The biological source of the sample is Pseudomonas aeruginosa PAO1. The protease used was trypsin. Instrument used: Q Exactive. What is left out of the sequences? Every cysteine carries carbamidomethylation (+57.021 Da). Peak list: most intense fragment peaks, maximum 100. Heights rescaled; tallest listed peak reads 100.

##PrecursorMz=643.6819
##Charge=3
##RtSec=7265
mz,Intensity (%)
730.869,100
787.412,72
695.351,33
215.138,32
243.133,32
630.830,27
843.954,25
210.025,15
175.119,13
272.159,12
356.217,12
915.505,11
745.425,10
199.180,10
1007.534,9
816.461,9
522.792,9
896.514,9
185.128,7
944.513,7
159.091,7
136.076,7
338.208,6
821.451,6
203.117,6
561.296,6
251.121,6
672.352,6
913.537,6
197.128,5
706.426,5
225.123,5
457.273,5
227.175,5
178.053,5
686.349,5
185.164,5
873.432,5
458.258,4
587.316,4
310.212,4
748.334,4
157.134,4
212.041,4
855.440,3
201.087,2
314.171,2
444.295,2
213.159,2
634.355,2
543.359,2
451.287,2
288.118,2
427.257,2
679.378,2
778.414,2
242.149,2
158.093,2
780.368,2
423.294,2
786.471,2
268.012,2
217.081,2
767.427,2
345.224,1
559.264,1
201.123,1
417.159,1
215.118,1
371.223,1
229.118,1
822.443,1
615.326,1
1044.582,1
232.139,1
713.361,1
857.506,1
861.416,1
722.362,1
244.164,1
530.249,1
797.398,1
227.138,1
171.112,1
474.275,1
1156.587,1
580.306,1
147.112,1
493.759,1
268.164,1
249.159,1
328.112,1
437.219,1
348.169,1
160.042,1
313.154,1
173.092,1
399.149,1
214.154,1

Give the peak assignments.
175.119 -> y1 +R | 913.537 -> y8 | 457.273 -> y8++ | 1044.582 -> y9 +M | 522.792 -> y9++ | 587.316 -> y10++ +E | 630.830 -> y11++ +S | 695.351 -> y12++ +E | 730.869 -> y13++ +A | 787.412 -> y14++ +I | 843.954 -> y15++ +I | 243.133 -> b2 +EL | 356.217 -> b3 +I | 158.093 -> y1-NH3 | 896.514 -> y8-NH3 | 1156.587 -> y10-NH3 | 686.349 -> y12-H2O++ | 722.362 -> y13-NH3++ | 778.414 -> y14-H2O++ | 225.123 -> b2-H2O | 338.208 -> b3-H2O | 451.287 -> b4-H2O | 215.138 -> a2 | 157.134 -> internal-IA-CO | 171.112 -> internal-GL | 173.092 -> internal-AE-CO | 185.128 -> internal-IA | 199.180 -> internal-LI-CO | 201.087 -> internal-AE | 217.081 -> internal-ES | 227.175 -> internal-LI | 288.118 -> internal-AES | 314.171 -> internal-IAE | 417.159 -> internal-AESE | 427.257 -> internal-IIAE

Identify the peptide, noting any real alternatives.
1. ELIIAESEMPALMGLRR (confidence 99%)

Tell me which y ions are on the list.
y1, y8, y9, y10, y11, y12, y13, y14 and y15.

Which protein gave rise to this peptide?
Adenosylhomocysteinase (ahcY, Q9I685), residues 27 to 43.

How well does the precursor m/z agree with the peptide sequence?
The calculated m/z comes out at 643.6814, for an error of +0.8 ppm.